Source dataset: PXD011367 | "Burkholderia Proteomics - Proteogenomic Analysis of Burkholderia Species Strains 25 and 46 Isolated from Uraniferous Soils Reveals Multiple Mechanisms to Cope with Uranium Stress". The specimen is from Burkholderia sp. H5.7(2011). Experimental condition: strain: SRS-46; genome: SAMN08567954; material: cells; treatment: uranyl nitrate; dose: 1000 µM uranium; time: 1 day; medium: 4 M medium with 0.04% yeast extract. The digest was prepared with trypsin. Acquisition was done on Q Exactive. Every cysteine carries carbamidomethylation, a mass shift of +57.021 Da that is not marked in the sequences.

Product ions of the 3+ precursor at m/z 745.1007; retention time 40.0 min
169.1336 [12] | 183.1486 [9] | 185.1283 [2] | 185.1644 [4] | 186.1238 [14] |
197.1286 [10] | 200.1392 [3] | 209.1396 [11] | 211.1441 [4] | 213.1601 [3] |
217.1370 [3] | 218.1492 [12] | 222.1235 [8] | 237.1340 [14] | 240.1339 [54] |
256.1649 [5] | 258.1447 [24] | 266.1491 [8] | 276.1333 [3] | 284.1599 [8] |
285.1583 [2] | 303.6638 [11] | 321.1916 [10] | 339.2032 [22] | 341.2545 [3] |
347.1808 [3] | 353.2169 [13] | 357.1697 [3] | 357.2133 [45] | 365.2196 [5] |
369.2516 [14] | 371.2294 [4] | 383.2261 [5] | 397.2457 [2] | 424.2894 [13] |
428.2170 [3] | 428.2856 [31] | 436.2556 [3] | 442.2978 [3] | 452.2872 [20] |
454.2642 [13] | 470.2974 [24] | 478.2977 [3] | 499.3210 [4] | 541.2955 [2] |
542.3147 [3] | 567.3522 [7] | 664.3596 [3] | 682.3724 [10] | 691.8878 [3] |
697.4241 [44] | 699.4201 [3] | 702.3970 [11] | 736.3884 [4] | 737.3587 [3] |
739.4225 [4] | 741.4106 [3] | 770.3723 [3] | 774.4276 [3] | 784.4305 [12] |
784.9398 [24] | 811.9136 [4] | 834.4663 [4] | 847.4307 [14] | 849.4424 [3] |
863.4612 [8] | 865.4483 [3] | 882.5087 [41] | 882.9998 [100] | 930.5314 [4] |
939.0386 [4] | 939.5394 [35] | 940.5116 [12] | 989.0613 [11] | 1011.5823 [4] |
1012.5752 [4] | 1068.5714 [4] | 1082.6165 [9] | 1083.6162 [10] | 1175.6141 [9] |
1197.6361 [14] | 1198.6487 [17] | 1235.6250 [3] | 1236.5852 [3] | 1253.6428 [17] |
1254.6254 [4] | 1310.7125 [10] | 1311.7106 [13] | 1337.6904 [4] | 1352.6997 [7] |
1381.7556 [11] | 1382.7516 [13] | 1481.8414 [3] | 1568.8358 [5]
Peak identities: 169.1336 int PV-CO | 183.1486 int LP-CO | 185.1283 int AL | 185.1644 int VL-CO | 186.1238 int GK | 197.1286 int PV | 200.1392 y2-H2O | 211.1441 int LP | 213.1601 int VL | 218.1492 y2 | 240.1339 b2-H2O | 258.1447 b2 | 266.1491 int PVS-H2O | 284.1599 int PVS | 339.2032 b3-H2O | 341.2545 int KVL | 353.2169 int APLA | 357.2133 b3 | 371.2294 int SVAL | 383.2261 int PVSV | 397.2457 int LPVS | 428.2856 y4 | 442.2978 a4 | 452.2872 b4-H2O | 454.2642 int PVSVA | 470.2974 b4 | 499.3210 y5 | 567.3522 b5 | 682.3724 y14-H2O^2 | 697.4241 y7 | 739.4225 precursor-NH3^3 | 784.4305 y16^2 | 882.5087 y18^2 | 930.5314 y19-NH3^2 | 939.0386 y19^2 | 1011.5823 y10 | 1082.6165 y11 | 1083.6162 y11 13C | 1197.6361 y12 | 1198.6487 y12 13C | 1310.7125 y13 | 1311.7106 y13 13C | 1381.7556 y14 | 1382.7516 y14 13C
Suggested sequence: EKVLPVSVALDAEGKPTAPLAK (prob. 0.99)
Modifications: none | Calculated monoisotopic mass: 2232.2729 Da | Mass error: +3.3 ppm | Intensity explained: 57% | Cleavages seen: 14 of 21 | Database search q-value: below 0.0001 | Measured neutral mass: 2232.280 Da